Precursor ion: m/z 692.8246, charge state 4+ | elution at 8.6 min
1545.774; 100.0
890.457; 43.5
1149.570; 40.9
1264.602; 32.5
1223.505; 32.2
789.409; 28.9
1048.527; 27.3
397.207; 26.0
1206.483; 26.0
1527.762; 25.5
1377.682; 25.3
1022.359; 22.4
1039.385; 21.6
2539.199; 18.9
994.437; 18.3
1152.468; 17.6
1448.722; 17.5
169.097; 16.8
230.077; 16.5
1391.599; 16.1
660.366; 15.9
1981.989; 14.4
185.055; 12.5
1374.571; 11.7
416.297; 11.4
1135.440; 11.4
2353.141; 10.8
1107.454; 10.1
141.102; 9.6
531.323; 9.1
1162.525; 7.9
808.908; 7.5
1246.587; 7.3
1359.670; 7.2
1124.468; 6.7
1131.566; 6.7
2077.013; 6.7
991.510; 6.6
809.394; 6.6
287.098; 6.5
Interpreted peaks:
* 416.297 = y3 +RLK
* 531.323 = y4 +D
* 660.366 = y5 +E
* 789.409 = y6 +E
* 890.457 = y7 +T
* 991.510 = y8 +T
* 1048.527 = y9 +G
* 1149.570 = y10 +T
* 1264.602 = y11 +D
* 1377.682 = y12 +L
* 1448.722 = y13 +A
* 1545.774 = y14 +P
* 808.908 = y15 2+ +A
* 1981.989 = y18 +HDL
* 2353.141 = y21 +FSH
* 2539.199 = y23 +GE
* 230.077 = b2 +DN
* 287.098 = b3 +G
* 1039.385 = b9
* 1152.468 = b10 +L
* 1223.505 = b11 +A
* 1391.599 = b13 +PA
* 1131.566 = y10-H2O
* 1246.587 = y11-H2O
* 1359.670 = y12-H2O
* 1527.762 = y14-H2O
* 1022.359 = b9-NH3
* 1135.440 = b10-NH3
* 1206.483 = b11-NH3
* 1374.571 = b13-NH3
* 1124.468 = a10
* 141.102 = AP-CO internal
* 169.097 = AP internal
* 397.207 = DLAP internal
Candidate peptides:
1. DNGEFSHHDLAPALDTGTTEEDRLK, almost certain
Formula: C116H178N34O45; Calculated mass: 2767.2685 Da; Explained intensity: 92%; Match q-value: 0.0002; Measured neutral mass: 2767.269 Da; Order not shown by the fragments: D1-N2, F5-H7, H8-D9, R23-K25

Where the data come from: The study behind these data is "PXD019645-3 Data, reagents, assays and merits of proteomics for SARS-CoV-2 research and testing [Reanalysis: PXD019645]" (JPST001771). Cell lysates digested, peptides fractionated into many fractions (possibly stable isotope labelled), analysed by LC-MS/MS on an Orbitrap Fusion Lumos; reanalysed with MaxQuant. Sample conditions: material: cells. The digesting enzyme was trypsin. Instrument: Orbitrap Fusion Lumos.